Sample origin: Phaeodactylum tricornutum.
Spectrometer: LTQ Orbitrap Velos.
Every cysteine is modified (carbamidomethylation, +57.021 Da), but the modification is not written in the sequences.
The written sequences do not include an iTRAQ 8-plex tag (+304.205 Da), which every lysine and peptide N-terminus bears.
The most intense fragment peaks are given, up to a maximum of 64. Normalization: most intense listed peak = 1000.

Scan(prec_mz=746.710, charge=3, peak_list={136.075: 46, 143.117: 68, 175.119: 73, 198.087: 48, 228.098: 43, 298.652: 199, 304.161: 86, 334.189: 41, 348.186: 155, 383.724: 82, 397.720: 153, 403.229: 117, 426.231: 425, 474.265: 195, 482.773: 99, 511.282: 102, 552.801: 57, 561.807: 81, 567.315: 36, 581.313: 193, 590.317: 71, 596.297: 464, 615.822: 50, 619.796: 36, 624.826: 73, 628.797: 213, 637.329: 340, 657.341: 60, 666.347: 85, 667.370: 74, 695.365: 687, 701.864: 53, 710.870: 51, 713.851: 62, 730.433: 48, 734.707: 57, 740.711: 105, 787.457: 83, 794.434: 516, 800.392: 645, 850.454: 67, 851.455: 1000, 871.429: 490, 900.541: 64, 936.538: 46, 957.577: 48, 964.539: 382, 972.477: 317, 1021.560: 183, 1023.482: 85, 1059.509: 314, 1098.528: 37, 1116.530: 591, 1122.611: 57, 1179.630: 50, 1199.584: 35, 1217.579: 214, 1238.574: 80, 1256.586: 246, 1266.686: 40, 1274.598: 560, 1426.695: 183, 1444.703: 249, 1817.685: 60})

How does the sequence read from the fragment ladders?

Precursor at m/z 746.710 and 3+, hence neutral mass 2237.108 Da.

Stepping through the y ions from the C-terminus, beginning from water plus a proton (19.018):
y1 175.119: +156.101 = R
y2 304.161: +129.042 = E
y3 403.229: +99.068 = V
y4 474.265: +71.036 = A
y5 637.329: +163.064 = Y
y6 800.392: +163.063 = Y
y7 871.429: +71.037 = A
y8 972.477: +101.048 = T
y9 1059.509: +87.032 = S
y10 1116.530: +57.021 = G
y11 1217.579: +101.049 = T
y12 1274.598: +57.019 = G
y14 1444.703: +170.105 = a gap, perhaps A + V, or G + L/I
Difference between MH+ and the last y ion: 793.41 = a stretch that the mass alone does not identify

With a proton (1.007) as the starting point, the b ladder from the N-terminus reads:
b? 596.297: +595.290 = a gap, perhaps C(+57.02) + M, after taking off the terminal +304.21
b? 695.365: +99.068 = V
b? 794.434: +99.069 = V
b? 851.455: +57.021 = G
b? 964.539: +113.084 = L/I
b? 1021.560: +57.021 = G
b? 1122.611: +101.051 = T
b? 1179.630: +57.019 = G

Result: {595.290}VVGLGTGSTAYYAVER, incomplete where a mass is shown. Leu and Ile weigh the same, so both are written L.

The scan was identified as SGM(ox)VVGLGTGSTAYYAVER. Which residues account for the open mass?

595.290: (itraq8)-SGM(ox), 595.294 by calculation
Its calculated mass is 2237.130 Da, and the precursor gives 2237.108.

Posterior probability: 99%
Labelled peaks: 851.455 -> b6, 695.365 -> b4, 800.392 -> y6, 1116.530 -> y10, 1274.598 -> y12, 794.434 -> b5, 871.429 -> y7, 596.297 -> b3, 964.539 -> b7, 637.329 -> y5, 972.477 -> y8, 1059.509 -> y9, 1444.703 -> y14, 1256.586 -> y12-H2O, 1217.579 -> y11, 628.797 -> y12-H2O++, 474.265 -> y4, 1426.695 -> y14-H2O, 1021.560 -> b8, 403.229 -> y3, 740.711 -> precursor-H2O+++, 304.161 -> y2, 787.457 -> b6-CH4SO, 667.370 -> a4, 175.119 -> y1, 900.541 -> b7-CH4SO, 713.851 -> y14-H2O++, 1122.611 -> b9, 1179.630 -> b10, 730.433 -> b5-CH4SO, 957.577 -> b8-CH4SO, 136.075 -> immonium Y, 936.538 -> a7, 1098.528 -> y10-H2O